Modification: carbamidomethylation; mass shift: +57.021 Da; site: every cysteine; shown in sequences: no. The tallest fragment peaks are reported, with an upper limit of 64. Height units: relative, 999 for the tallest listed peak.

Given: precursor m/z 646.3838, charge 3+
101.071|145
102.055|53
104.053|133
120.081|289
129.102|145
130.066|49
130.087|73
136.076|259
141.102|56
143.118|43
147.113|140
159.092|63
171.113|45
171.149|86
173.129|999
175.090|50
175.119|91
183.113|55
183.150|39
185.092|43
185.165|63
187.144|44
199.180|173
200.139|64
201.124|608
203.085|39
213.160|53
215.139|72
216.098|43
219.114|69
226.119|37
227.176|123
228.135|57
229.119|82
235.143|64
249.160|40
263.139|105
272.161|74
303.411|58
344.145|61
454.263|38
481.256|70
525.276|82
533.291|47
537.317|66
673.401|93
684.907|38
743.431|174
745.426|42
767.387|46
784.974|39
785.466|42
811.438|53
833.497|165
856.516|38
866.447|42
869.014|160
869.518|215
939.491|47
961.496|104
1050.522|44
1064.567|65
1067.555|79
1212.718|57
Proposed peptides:
* TVAPSLGVLDKLPIGETVK (prob. 99%)
PTMs: none
Monoisotopic mass: 1936.1245 Da
Bonds covered: 9 of 18
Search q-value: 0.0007
What each peak is:
101.071|145 [unassigned]
102.055|53 [imm(E)]
104.053|133 [unassigned]
120.081|289 [unassigned]
129.102|145 [y1-H2O]
130.066|49 [unassigned]
130.087|73 [y1-NH3]
136.076|259 [unassigned]
141.102|56 [unassigned]
143.118|43 [int(VA-CO)]
147.113|140 [y1]
159.092|63 [unassigned]
171.113|45 [int(VA)]
171.149|86 [unassigned]
173.129|999 [a2]
175.090|50 [unassigned]
175.119|91 [unassigned]
183.113|55 [b2-H2O]
183.150|39 [unassigned]
185.092|43 [int(PS)]
185.165|63 [int(VL-CO)]
187.144|44 [unassigned]
199.180|173 [unassigned]
200.139|64 [unassigned]
201.124|608 [b2]
203.085|39 [unassigned]
213.160|53 [int(VL)]
215.139|72 [unassigned]
216.098|43 [unassigned]
219.114|69 [unassigned]
226.119|37 [unassigned]
227.176|123 [unassigned]
228.135|57 [unassigned]
229.119|82 [int(LD)]
235.143|64 [unassigned]
249.160|40 [unassigned]
263.139|105 [unassigned]
272.161|74 [b3]
303.411|58 [unassigned]
344.145|61 [unassigned]
454.263|38 [int(DKLP)]
481.256|70 [unassigned]
525.276|82 [unassigned]
533.291|47 [y5]
537.317|66 [unassigned]
673.401|93 [unassigned]
684.907|38 [y13^2]
743.431|174 [y7]
745.426|42 [unassigned]
767.387|46 [unassigned]
784.974|39 [y15^2]
785.466|42 [unassigned]
811.438|53 [unassigned]
833.497|165 [y16^2]
856.516|38 [y8]
866.447|42 [unassigned]
869.014|160 [y17^2]
869.518|215 [y17^2+i]
939.491|47 [unassigned]
961.496|104 [unassigned]
1050.522|44 [unassigned]
1064.567|65 [unassigned]
1067.555|79 [unassigned]
1212.718|57 [y11]

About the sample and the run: The protease here was trypsin. Fragmented using HCD.